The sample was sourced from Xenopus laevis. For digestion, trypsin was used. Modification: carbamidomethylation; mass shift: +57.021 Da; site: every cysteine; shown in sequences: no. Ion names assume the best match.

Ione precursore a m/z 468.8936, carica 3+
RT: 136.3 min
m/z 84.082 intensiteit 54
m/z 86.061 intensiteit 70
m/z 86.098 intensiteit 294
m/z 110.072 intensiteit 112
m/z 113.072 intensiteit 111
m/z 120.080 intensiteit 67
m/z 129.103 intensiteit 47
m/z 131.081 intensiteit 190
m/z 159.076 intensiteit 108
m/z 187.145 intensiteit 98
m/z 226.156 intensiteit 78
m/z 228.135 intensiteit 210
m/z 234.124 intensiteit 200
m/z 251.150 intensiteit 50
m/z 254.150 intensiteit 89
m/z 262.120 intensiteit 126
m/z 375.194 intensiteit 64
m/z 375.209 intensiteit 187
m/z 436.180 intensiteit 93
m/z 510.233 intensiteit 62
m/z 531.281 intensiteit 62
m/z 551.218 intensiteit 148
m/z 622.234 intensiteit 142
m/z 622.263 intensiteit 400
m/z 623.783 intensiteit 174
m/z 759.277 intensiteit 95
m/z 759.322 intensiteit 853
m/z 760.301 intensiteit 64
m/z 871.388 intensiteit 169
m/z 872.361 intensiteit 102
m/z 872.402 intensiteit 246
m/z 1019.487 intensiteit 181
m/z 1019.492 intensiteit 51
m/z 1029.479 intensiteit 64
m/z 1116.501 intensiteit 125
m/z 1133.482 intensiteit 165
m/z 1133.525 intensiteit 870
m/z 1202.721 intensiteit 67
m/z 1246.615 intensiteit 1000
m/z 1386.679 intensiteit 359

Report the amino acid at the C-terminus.
That is lysine (K).

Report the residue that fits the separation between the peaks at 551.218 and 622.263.
Between the peaks lies a gap of 71.045, matching alanine (A), for which the residue mass is 71.037.

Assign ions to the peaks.
* 84.082 = Imm-K-NH3
* 86.098 = Imm-L/I
* 110.072 = Imm-H
* 120.080 = Imm-F
* 129.103 = y(1)-H2O
* 131.081 = a(2)
* 159.076 = b(2)
* 228.135 = internal-IN
* 234.124 = internal-NF-CO
* 251.150 = internal-LH
* 254.150 = b(3)-H2O
* 262.120 = internal-NF
* 375.209 = internal-INF
* 436.180 = y(3)
* 510.233 = y(8)++
* 551.218 = y(4)
* 622.263 = y(5)
* 623.783 = y(10)++
* 759.322 = y(6)
* 872.402 = y(7)
* 1019.487 = y(8)
* 1116.501 = y(9)-NH3
* 1133.525 = y(9)
* 1246.615 = y(10)

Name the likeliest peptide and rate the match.
GTINFLHADCEK 99%

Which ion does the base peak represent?
m/z 1246.615 is assigned as y(10), that is, the last 10 residues (INFLHADCEK), charge 1+.

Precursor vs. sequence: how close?
Calculated m/z: 468.8907; error: +6.1 ppm.